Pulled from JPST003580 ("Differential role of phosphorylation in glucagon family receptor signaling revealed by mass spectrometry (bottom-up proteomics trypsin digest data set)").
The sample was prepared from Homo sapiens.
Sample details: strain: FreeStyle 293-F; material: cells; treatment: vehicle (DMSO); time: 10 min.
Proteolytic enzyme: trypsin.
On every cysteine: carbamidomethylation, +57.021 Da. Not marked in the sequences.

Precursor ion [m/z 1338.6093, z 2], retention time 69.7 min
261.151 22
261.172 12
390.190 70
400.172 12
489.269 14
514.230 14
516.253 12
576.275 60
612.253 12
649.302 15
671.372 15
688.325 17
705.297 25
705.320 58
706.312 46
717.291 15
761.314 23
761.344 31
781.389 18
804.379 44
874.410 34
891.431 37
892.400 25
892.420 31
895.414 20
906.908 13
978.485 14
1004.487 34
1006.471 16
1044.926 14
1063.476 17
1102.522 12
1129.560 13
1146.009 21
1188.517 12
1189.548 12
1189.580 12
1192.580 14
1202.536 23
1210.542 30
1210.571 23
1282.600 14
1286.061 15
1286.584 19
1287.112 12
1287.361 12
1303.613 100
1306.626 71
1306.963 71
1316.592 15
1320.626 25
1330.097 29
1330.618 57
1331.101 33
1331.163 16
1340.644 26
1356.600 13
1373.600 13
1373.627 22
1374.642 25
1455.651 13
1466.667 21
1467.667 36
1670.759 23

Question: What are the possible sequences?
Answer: {"SVSLTCMINGFYPSDISVEWEKN": "high, 99%"}

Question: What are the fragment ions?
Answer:
261.151: y2
390.190: y3
576.275: y4
705.320: y5
761.344: b7-H2O
804.379: y6
874.410: b8-H2O
891.431: y7
892.420: b8
1004.487: y8
1006.471: b9
1063.476: b10
1102.522: y9-NH3
1189.548: y10-NH3
1210.571: b11
1286.584: y11-NH3
1303.613: y11
1330.097: p-NH3(2+)
1356.600: b12-NH3
1373.627: b12
1374.642: b12 M+1
1466.667: y12
1467.667: y12 M+1
1670.759: y14

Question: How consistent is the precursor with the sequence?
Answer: -7.7 ppm, based on a calculated m/z of 1338.6196.

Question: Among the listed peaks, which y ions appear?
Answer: y2, y3, y4, y5, y6, y7, y8, y11, y12 and y14.